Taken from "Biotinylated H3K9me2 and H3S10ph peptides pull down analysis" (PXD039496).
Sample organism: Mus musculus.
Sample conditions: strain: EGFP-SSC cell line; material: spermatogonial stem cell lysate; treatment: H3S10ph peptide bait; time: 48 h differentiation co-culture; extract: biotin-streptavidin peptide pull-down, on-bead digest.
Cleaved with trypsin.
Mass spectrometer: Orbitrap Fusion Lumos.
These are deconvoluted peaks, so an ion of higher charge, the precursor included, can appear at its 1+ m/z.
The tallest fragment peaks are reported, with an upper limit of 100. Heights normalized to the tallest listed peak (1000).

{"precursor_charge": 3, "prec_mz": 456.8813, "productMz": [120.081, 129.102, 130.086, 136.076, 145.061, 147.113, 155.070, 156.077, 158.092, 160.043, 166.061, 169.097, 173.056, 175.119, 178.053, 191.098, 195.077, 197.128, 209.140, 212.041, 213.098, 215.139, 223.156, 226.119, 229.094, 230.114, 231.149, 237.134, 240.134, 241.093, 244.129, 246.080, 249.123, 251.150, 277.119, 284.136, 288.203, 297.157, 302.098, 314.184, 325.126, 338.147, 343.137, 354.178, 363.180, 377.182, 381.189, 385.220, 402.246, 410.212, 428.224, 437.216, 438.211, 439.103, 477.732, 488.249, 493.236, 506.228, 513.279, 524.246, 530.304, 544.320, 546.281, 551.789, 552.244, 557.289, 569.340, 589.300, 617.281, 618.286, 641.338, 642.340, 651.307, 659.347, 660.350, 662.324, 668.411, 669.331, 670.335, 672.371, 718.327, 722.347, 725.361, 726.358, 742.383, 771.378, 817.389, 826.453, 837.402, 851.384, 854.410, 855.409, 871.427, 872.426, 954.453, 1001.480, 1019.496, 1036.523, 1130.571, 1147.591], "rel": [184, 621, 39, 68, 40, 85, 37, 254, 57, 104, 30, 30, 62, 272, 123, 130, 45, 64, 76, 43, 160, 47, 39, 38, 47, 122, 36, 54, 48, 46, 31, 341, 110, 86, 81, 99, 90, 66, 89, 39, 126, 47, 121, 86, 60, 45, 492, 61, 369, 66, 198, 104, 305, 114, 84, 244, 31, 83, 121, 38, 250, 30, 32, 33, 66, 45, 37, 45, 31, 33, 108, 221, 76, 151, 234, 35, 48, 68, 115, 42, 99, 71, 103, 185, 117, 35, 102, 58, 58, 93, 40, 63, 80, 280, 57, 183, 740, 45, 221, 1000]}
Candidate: DGELHVAEHPAGH
Match probability: 99%
Modified residues: none; Theoretical neutral mass: 1367.6218 Da; Precursor mass error: +0.2 ppm; Cleavages seen: 11 of 12; Order taken from the database: D1-G2
Peak assignments: 381.19 y4, 156.08 y1, 213.10 y2, 191.10 y4²⁺, 817.39 y8, 284.14 y3, 718.33 y7, 851.38 b8, 302.10 b3, 477.73 y9²⁺, 651.31 b6, 722.35 b7, 552.24 b5, 173.06 b2, 363.18 y4-H2O, 954.45 y9, 145.06 a2, 524.25 a5